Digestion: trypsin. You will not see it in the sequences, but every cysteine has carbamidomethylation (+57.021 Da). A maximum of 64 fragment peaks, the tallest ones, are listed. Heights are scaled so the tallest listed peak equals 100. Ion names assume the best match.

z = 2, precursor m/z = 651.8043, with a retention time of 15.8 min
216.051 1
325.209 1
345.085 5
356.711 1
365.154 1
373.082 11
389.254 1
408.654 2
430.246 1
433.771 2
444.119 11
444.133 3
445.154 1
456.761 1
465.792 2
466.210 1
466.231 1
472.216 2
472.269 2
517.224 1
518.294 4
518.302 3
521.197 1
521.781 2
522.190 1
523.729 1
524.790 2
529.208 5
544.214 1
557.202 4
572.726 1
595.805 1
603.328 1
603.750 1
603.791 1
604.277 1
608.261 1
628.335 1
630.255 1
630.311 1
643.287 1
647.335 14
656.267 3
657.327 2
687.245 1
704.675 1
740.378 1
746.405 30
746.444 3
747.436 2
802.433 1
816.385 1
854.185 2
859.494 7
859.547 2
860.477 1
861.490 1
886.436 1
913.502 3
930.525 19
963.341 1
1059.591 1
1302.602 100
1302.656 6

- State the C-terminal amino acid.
  Lysine, K.

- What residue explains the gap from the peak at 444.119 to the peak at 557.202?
  It works out to 113.083, which fits leucine or isoleucine (L/I) (residue mass 113.084).

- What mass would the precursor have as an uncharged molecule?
  Result 1301.594 Da; calc: (m/z − 1.00728) × 2.

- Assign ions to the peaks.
  389.254 y3, 518.294 y4, 647.335 y5, 746.405 y6, 859.494 y7, 430.246 y7 2+, 930.525 y8, 373.082 b2, 444.119 b3, 557.202 b4, 656.267 b5, 630.311 y5-NH3, 913.502 y8-NH3, 456.761 y8-H2O 2+, 521.781 y9-NH3 2+, 345.085 a2, 529.208 a4, 643.287 p-NH3 2+, 1302.602 p

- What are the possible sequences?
  Y(+79.97)EAIVEENKK
Estimated confidence: 99%
Alternative assignments: nothing close

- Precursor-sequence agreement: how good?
  Theoretical m/z = 651.8025, thus error = +2.8 ppm.

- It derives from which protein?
  c-Myc-binding protein (MYCBP, Q99417), residues 76 to 85.

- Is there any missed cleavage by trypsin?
  1, after K9.

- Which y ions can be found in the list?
  y3, y4, y5, y6, y7 and y8.